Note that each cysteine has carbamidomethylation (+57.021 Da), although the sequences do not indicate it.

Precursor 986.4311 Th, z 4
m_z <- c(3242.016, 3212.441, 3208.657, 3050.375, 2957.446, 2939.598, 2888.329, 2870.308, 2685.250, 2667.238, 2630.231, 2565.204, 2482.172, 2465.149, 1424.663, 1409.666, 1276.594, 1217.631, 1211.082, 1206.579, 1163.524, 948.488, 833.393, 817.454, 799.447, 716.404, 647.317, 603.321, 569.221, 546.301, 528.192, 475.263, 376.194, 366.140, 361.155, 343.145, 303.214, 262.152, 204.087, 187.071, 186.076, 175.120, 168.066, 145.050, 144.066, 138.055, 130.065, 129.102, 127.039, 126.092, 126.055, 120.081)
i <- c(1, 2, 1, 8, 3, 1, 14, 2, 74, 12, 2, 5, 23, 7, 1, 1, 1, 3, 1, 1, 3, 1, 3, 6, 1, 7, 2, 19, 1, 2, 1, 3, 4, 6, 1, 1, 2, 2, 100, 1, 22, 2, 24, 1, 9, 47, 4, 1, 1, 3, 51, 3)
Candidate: CSLTGKWTNDLGSN(HexNAc4Hex4)MTIGAVNSR, probability 0.90
Modifications: an N-glycan of composition HexNAc4Hex4 on N14
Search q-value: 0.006
Taxon: Gallus gallus
Measured neutral mass: 3941.695 Da
Residues the ladder does not order: C1-L3, T4-K6, T8-D10, G12-N14
Assignments: 138.055 (HexNAc fragment) | 144.066 (HexNAc fragment) | 168.066 (HexNAc-2H2O) | 175.120 (y(1)) | 186.076 (HexNAc-H2O) | 204.087 (HexNAc) | 262.152 (y(2)) | 343.145 (b(3)-H2O) | 361.155 (b(3)) | 366.140 (HexHexNAc) | 376.194 (y(3)) | 475.263 (y(4)) | 528.192 (Hex2HexNAc) | 546.301 (y(5)) | 603.321 (y(6)) | 647.317 (b(6)) | 716.404 (y(7)) | 799.447 (y(8)-H2O) | 817.454 (y(8)) | 833.393 (b(7)) | 948.488 (y(9)) | 1163.524 (b(10)) | 1206.579 (y(12)) | 1276.594 (b(11)) | 2482.172 (Y0) | 2685.250 (Y1) | 2888.329 (Y2) | 3050.375 (Y3) | 3212.441 (Y4)

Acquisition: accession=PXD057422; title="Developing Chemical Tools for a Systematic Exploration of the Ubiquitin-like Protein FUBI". The sample was obtained from Homo sapiens. The protease used was trypsin. The mass spectrometer was Orbitrap Exploris 480. Note that fragments of known charge are reported as if singly charged.